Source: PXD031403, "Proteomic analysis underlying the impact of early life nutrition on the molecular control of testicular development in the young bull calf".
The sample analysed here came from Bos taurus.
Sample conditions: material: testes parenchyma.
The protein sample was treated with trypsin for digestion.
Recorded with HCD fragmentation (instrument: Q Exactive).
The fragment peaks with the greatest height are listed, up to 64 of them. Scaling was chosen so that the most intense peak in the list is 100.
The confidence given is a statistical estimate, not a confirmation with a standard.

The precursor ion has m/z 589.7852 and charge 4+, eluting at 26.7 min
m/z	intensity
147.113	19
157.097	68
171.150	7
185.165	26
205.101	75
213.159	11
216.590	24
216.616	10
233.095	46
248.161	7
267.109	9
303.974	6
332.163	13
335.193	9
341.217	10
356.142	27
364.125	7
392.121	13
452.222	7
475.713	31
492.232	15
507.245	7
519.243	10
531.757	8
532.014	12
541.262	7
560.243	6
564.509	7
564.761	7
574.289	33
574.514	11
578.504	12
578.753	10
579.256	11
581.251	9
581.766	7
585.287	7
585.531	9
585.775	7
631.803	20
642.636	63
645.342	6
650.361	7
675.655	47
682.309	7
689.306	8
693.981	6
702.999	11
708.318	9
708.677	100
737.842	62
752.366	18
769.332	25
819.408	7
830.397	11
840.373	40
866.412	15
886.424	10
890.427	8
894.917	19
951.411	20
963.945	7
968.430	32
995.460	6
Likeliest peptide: TMVVHEK(+57.02)PDDLGRGGNEESTK - 80% / TMVVH(+57.02)EKPDDLGRGGNEESTK - 5%
Ions assigned (best match):
- y1, 147.113
- a2, 205.101
- b2, 233.095
- y2, 248.161
- internal HE, 267.109
- b3, 332.163
- y3, 335.193
- internal HEK(+57.02), 452.222
- y14^3, 492.232
- y11^2, 574.289
- precursor-H2O^4, 585.287
- precursor-NH3^4, 585.531
- y12^2, 631.803
- y17^3, 642.636
- y18^3, 675.655
- y13^2, 689.306
- y19^3, 708.677
- y14^2, 737.842
- y20^3, 752.366
- y15^2, 830.397
- y16^2, 894.917